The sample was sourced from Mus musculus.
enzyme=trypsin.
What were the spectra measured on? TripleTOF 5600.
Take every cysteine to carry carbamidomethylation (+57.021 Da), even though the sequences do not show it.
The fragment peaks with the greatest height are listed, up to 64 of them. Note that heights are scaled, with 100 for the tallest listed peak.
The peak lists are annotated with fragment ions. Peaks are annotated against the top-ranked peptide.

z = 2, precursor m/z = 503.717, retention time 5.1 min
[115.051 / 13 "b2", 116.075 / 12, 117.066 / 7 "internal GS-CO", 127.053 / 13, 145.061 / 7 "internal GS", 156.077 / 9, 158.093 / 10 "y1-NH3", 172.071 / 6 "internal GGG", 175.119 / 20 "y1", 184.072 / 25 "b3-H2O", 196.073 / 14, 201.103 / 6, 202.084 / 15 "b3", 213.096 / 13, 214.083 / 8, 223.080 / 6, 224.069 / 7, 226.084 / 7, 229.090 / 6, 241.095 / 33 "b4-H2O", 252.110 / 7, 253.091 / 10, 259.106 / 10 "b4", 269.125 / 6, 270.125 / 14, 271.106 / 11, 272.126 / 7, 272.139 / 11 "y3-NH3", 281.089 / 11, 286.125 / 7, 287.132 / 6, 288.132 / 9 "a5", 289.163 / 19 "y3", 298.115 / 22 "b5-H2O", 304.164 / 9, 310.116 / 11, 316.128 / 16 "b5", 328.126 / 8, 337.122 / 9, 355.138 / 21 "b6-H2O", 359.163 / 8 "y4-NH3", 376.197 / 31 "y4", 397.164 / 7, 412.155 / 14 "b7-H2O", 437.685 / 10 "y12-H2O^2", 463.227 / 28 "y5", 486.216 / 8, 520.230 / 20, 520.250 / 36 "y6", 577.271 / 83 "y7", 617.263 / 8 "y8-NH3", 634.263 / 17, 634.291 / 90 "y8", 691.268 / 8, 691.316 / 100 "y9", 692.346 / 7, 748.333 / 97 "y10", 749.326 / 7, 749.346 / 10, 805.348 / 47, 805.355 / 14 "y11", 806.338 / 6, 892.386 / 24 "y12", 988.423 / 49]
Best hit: GGSGGGGGGSSGGR (prob. 0.99)
PTMs: none
Chemical formula: C35H59N17O18
Calculated monoisotopic mass: 1005.4224 Da
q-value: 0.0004
Stretches of unproven order: none